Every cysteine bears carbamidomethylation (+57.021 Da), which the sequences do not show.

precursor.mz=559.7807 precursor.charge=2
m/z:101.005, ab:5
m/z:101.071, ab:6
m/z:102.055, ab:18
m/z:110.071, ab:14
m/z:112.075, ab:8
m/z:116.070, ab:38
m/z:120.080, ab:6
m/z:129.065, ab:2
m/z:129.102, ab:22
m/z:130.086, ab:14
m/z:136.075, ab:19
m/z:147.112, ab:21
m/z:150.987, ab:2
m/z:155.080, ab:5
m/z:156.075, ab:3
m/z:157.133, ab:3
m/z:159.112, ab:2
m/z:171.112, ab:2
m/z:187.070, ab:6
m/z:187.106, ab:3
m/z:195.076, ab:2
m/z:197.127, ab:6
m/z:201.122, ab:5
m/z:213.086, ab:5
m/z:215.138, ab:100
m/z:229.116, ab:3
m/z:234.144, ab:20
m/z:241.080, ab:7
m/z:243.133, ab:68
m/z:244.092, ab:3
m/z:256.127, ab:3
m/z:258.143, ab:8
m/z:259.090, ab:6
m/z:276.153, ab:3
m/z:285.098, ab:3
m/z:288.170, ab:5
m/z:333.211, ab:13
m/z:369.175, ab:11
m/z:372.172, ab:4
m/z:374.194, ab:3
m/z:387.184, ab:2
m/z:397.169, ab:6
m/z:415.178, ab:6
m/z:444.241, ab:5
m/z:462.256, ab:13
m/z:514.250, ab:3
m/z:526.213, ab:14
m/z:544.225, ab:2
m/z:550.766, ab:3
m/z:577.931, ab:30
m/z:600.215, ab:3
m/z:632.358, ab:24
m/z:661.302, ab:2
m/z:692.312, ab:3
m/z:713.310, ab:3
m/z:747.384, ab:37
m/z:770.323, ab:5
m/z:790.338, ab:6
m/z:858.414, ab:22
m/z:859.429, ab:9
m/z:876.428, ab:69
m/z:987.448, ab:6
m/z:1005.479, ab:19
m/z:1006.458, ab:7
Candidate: LEEN[+0.9840]GIEVSK
Confidence in the match: 99%
Modifications: deamidation on N4 | Molecular formula: C47H79N11O20 | Mass error: -3.1 ppm | Bonds covered: 9 of 9 | Order taken from the database: none
Fragment annotation: immonium E 102.055, y1-H2O 129.102, y1-NH3 130.086, y1 147.112, internal VS-CO 159.112, internal GI 171.112, internal VS 187.106, internal EV-CO 201.122, a2 215.138, internal EV 229.116, y2 234.144, internal EE-H2O 241.080, b2 243.133, internal EE 259.090, y5 2+ 288.170, y3 333.211, b3 372.172, y7 2+ 374.194, internal EN[+0.9840]GI 415.178, y4-H2O 444.241, y4 462.256, b5-H2O 526.213, b5 544.225, precursor-H2O 2+ 550.766, y6 632.358, y7 747.384, y8-H2O 858.414, y8 876.428, y9-H2O 987.448, y9 1005.479

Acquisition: Species of origin: Homo sapiens. Sample details: material: colorectal tissue, microdissected cells (FFPE); clinical group: adenoma. Protease for the digest: trypsin. Fragmented using HCD.